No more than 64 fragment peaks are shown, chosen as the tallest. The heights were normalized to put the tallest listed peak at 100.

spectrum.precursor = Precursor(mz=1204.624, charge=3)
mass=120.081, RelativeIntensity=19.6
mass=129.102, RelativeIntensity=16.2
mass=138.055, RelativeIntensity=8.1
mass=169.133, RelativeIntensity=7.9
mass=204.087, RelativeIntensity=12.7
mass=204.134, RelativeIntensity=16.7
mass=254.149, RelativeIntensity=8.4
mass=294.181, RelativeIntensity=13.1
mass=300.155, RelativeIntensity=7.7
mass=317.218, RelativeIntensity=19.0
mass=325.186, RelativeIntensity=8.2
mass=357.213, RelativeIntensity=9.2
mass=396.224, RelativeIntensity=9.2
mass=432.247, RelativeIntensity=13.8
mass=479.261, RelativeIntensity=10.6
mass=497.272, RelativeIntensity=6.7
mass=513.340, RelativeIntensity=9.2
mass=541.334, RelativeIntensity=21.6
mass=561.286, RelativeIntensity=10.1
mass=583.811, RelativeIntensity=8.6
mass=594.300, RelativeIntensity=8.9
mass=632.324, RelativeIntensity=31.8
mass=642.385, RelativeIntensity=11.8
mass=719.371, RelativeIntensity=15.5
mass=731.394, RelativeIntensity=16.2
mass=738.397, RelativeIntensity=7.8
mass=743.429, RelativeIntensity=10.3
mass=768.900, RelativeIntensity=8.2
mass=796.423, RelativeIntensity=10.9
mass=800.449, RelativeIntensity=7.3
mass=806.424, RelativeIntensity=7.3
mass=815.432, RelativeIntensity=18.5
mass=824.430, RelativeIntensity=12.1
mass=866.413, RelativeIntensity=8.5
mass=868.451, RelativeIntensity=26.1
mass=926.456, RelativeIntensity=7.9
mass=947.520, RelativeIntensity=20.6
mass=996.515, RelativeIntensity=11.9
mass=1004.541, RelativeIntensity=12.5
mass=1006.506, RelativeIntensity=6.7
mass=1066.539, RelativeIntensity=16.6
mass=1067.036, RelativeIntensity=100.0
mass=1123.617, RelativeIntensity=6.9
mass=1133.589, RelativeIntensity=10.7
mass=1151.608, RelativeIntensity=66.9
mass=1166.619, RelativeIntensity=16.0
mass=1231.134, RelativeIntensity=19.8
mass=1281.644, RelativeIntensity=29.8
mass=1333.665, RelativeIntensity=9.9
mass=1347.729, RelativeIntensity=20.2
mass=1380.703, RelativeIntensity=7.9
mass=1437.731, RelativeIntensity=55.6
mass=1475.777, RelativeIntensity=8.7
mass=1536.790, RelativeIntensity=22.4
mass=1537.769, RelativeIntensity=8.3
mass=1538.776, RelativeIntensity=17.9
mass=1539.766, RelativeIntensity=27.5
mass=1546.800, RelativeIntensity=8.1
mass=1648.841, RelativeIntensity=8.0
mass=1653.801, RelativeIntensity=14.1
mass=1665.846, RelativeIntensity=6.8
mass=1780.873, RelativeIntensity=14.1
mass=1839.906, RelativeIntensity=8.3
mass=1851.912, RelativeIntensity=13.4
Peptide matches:
#1 KLDALTTGFGFPVGAATLADEVGVDVAQHVAEDLGK | 99%
PTMs: none
Share of listed intensity explained: 69%
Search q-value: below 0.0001
Protein's organism: Mus musculus
Observed mass: 3610.850 Da
Residues the ladder does not order: K1-D3, A4-L5, P12-V13, G14-A15, A16-T17, V26-A27, G35-K36
Peak labels: {"b11": 1151.608, "y14": 1437.731, "y6": 632.324, "y12": 1281.644, "y8": 868.451, "y15": 1536.790, "b5": 541.334, "b9": 947.520, "b13": 1347.729, "y25++": 1231.134, "imm(F)": 120.081, "y3": 317.218, "b17-H2O++": 815.432, "y2": 204.134, "y1-H2O": 129.102, "y7": 731.394, "y11": 1166.619, "y14++": 719.371, "y17": 1780.873, "y4": 432.247, "y18": 1851.912, "b10": 1004.541, "b17++": 824.430, "y9": 996.515, "b6": 642.385, "b11-H2O": 1133.589, "b7": 743.429, "y5": 561.286, "a5": 513.340, "b3": 357.213, "internal PVGAA": 396.224, "b15": 1475.777, "y11++": 583.811, "internal PVG": 254.149, "internal PVGA": 325.186, "y15++": 768.900, "y13": 1380.703, "y18++": 926.456, "b15++": 738.397, "internal LDA": 300.155, "b8": 800.449, "a11": 1123.617, "y16": 1665.846, "internal PVGAAT": 497.272}

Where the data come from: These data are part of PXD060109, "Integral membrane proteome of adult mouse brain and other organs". Sample origin: Mus musculus. Recorded for this sample: genotype: wild type; material: intestine; extract: integral membrane fraction (carbonate-extracted); time: adult. Proteins were cut into peptides with trypsin.